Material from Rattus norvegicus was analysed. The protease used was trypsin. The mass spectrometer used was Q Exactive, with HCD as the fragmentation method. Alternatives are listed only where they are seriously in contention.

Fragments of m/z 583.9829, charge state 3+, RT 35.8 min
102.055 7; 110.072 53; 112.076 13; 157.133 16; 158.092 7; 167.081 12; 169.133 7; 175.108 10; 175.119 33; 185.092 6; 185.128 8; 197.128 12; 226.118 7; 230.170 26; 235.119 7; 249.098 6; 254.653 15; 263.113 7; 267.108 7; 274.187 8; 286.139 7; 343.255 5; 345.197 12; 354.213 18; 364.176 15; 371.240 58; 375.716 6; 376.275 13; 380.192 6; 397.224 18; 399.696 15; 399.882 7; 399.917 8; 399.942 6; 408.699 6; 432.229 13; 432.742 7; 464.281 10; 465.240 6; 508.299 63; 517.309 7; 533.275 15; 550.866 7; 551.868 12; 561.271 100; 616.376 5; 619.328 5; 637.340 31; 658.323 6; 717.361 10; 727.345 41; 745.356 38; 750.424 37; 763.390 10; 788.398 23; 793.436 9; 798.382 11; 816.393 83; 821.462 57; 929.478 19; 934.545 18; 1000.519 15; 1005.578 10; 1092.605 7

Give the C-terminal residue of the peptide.
R, that is, arginine.

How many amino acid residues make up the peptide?
It contains 14 residues.

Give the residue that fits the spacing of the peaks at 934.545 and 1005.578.
Observed difference: 71.033. Matching residue: alanine (A). Residue mass: 71.037.

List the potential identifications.
- (+229.16)-DSEPSALALEHPVR: very high

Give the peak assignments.
175.119 y1
274.187 y2
371.240 y3
508.299 y4
254.653 y4++
637.340 y5
750.424 y6
375.716 y6++
821.462 y7
934.545 y8
1005.578 y9
1092.605 y10
345.197 b1
432.229 b2
561.271 b3
658.323 b4
745.356 b5
816.393 b6
929.478 b7
1000.519 b8
158.092 y1-NH3
354.213 y3-NH3
619.328 y5-H2O
727.345 b5-H2O
798.382 b6-H2O
533.275 a3
717.361 a5
788.398 a6
157.133 int. AL-CO
167.081 int. PS-H2O
169.133 int. PV-CO
185.092 int. PS
185.128 int. AL
197.128 int. PV
235.119 int. HP
249.098 int. EH-H2O
267.108 int. EH
380.192 int. LEH
102.055 immonium E
110.072 immonium H
230.170 tag ion

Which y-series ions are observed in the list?
y1, y2, y3, y4, y5, y6, y7, y8, y9 and y10.

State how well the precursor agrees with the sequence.
The error is +0.5 ppm, given a calculated m/z of 583.9826.

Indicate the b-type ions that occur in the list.
b1, b2, b3, b4, b5, b6, b7 and b8.